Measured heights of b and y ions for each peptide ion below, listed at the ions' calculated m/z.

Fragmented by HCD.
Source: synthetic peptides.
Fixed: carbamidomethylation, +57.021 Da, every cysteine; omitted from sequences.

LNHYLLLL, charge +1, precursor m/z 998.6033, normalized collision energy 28
365.193 41 b3
528.257 55 b4
641.341 76 b5
754.425 100 b6
867.509 54 b7

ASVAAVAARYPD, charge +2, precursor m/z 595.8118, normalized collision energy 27
134.045 1 y1
159.076 5 b2
231.098 49 y2
258.145 22 b3
329.182 32 b4
394.161 14 y3
396.206 3 y7^2+
399.235 8 b9^2+
400.219 26 b5
431.725 1 y8^2+
467.243 2 y9^2+
499.287 11 b6
516.777 1 y10^2+
529.293 1 b11^2+
550.262 17 y4
570.325 4 b7
621.299 52 y5
641.362 1 b8
692.336 100 y6
791.405 73 y7
797.463 16 b9
862.442 63 y8
933.479 46 y9
960.526 34 b10
1032.547 4 y10

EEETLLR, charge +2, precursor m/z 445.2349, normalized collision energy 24
175.119 55 y1
251.671 3 y4^2+
259.092 15 b2
288.203 100 y2
316.192 3 y5^2+
380.714 1 y6^2+
388.135 2 b3
401.287 78 y3
489.183 1 b4
502.335 92 y4
602.267 1 b5
631.377 81 y5
760.420 5 y6

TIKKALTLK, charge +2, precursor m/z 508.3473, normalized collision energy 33
147.113 100 y1
215.139 13 b2
260.197 10 y2
361.245 9 y3
401.281 26 y7^2+
457.823 7 y8^2+
474.329 5 y4
542.366 10 b5
545.366 20 y5
655.450 17 b6
673.461 38 y6
801.556 61 y7

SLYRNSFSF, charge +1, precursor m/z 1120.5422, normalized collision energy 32
364.187 38 b3
520.288 100 b4
634.331 29 b5
757.363 28 y6
920.426 26 y7
955.463 33 b8